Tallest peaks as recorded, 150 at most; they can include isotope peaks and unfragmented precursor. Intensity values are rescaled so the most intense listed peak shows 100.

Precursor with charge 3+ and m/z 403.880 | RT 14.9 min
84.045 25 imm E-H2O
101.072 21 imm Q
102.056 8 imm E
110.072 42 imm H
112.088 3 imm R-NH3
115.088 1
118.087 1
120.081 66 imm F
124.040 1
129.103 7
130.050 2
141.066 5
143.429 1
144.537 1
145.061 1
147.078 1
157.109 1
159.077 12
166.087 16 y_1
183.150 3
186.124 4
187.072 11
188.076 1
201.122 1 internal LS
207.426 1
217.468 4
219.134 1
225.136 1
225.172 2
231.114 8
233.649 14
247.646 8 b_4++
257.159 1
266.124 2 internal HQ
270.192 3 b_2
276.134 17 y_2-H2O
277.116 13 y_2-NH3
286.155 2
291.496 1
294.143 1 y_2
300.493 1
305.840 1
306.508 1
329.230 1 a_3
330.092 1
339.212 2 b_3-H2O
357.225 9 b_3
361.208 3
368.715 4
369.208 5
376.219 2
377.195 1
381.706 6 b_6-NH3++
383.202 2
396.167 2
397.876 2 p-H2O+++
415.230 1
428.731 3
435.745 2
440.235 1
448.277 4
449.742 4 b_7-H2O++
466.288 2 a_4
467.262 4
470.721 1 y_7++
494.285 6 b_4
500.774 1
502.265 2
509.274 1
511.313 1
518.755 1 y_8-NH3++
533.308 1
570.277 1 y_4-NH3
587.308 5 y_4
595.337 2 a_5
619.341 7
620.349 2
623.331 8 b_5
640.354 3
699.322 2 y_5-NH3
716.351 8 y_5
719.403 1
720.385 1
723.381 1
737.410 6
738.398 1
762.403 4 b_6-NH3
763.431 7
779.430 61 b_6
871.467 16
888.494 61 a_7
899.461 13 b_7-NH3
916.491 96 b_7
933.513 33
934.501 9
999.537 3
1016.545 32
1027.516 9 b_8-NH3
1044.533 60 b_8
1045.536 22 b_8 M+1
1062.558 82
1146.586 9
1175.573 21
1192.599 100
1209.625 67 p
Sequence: RLSHERHQF
Conf.: high
PTMs: none; Matched intensity: 59%; Backbone bonds with an ion: 7 of 8; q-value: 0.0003; Neutral mass: 1208.618 Da

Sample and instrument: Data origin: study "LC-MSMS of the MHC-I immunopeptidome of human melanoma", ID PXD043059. Derived from Homo sapiens. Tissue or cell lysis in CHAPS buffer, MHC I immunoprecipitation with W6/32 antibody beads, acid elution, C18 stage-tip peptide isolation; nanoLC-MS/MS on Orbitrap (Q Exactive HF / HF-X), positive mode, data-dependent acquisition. The peptides were measured without protease digestion.